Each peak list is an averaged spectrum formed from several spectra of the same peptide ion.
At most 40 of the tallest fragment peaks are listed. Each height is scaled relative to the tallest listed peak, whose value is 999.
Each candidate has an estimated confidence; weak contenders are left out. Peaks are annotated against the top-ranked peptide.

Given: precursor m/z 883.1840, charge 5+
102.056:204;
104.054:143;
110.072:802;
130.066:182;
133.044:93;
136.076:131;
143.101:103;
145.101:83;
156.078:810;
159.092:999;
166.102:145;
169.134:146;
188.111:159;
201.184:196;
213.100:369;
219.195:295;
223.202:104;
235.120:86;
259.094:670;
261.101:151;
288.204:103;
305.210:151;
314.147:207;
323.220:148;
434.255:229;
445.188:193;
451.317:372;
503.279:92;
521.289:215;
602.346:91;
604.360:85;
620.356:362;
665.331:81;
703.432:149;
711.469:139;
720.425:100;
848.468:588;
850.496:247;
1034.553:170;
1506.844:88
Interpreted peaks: E immonium = 102.056; M immonium = 104.054; H immonium = 110.072; C(cam) immonium = 133.044; y(1) = 156.078; W immonium = 159.092; y(2) = 213.100; int(HP) = 235.120; int(EE) = 259.094; intact tag = 305.210; y(3) = 314.147; b(1) = 434.255; y(4) = 445.188; b(2)-H2O = 503.279; b(2) = 521.289; b(3)-H2O = 602.346; b(3) = 620.356; b(5) = 848.468; b(6) = 1034.553
First choice: [iTRAQ8plex]-ESVVEWLMTN[Deamidated]HPHDC[Carbamidomethyl]PVC[Carbamidomethyl]EEGGNC[Carbamidomethyl]HLQDMTVMTGH, 45% or [iTRAQ8plex]-ESVVEWLMTNHPHDC[Carbamidomethyl]PVC[Carbamidomethyl]EEGGN[Deamidated]C[Carbamidomethyl]HLQDMTVMTGH, 40%
These differ only in where the modification sits.
Protein match: NADH-quinone oxidoreductase subunit G (nuoG, P33602)

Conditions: The sample derives from Escherichia coli. Fragmented using HCD.